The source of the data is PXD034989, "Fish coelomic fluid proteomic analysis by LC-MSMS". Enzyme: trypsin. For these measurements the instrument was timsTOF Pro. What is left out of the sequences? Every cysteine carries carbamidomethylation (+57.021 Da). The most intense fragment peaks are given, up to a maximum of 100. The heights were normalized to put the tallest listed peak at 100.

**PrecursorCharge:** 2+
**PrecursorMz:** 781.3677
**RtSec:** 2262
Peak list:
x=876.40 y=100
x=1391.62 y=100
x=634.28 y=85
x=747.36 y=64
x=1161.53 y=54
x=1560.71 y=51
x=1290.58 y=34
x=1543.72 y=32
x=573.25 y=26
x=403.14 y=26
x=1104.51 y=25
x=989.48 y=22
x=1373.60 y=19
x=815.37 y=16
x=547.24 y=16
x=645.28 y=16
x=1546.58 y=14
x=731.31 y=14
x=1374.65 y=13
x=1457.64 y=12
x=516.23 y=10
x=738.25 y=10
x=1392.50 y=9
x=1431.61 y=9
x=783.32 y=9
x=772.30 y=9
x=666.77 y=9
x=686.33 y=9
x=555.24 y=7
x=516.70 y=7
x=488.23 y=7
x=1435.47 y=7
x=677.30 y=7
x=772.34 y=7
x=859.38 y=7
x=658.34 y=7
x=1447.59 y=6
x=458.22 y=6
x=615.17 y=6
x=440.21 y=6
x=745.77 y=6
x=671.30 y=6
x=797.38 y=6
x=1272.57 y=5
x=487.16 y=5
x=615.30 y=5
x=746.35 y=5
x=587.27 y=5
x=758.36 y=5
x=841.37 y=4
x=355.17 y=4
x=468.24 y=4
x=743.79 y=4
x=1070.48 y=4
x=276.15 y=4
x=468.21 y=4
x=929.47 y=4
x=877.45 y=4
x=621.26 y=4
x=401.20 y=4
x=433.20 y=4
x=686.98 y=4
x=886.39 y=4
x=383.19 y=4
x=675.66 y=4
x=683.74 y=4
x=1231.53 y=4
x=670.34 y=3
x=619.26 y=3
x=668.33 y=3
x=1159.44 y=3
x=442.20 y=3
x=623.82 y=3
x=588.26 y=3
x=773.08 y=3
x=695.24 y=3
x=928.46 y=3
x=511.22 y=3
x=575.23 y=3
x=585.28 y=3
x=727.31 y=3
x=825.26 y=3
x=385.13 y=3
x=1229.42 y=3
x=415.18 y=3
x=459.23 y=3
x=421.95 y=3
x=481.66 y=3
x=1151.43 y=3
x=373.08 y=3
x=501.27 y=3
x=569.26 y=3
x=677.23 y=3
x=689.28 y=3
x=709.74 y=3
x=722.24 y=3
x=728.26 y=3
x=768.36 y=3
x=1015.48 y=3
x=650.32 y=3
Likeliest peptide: AVTEGDIELSNEER (0.99)
Elemental formula: C63H104N18O28
Backbone bonds with an ion: 10 of 13
Observed mass: 1560.721 Da
Annotated peaks: 383.19 -> b4-H2O; 401.20 -> b4; 403.14 -> internal TEGD; 415.18 -> internal EGDI; 433.20 -> y3; 440.21 -> b5-H2O; 458.22 -> b5; 547.24 -> y4; 555.24 -> b6-H2O; 573.25 -> b6; 634.28 -> y5; 658.34 -> a7; 668.33 -> b7-H2O; 686.33 -> b7; 747.36 -> y6; 815.37 -> b8; 859.38 -> y7-NH3; 876.40 -> y7; 928.46 -> b9; 989.48 -> y8; 1015.48 -> b10; 1104.51 -> y9; 1161.53 -> y10; 1272.57 -> y11-H2O; 1290.58 -> y11; 1373.60 -> y12-H2O; 1391.62 -> y12